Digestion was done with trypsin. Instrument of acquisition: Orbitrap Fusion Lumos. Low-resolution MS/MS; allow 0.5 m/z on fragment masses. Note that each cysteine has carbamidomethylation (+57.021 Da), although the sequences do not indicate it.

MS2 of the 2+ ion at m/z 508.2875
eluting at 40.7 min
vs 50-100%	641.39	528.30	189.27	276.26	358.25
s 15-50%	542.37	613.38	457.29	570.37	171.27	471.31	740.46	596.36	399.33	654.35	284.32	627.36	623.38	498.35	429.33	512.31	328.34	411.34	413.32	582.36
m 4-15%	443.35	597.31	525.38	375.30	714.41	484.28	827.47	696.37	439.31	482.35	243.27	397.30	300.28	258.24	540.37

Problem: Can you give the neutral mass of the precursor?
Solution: In daltons, 1014.560, from (m/z − 1.00728) × 2.

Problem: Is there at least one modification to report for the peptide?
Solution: No reportable modification.

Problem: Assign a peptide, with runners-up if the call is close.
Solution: AVLEDLVSGI (99%)

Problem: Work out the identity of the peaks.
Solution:
| m/z | ion |
|---|---|
| 189.27 | y2 |
| 276.26 | y3 |
| 375.30 | y4 |
| 171.27 | b2 |
| 284.32 | b3 |
| 413.32 | b4 |
| 528.30 | b5 |
| 641.39 | b6 |
| 740.46 | b7 |
| 827.47 | b8 |
| 258.24 | y3-H2O |
| 714.41 | y7-H2O |
| 623.38 | b6-H2O |

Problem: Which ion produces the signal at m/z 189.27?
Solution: The ion y2 gives the peak at m/z 189.27; it corresponds to the last 2 residues (GI), charge 1+.

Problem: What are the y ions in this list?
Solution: y2, y3 and y4.

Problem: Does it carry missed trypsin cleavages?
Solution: It has none.

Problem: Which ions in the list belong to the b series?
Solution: b2, b3, b4, b5, b6, b7 and b8.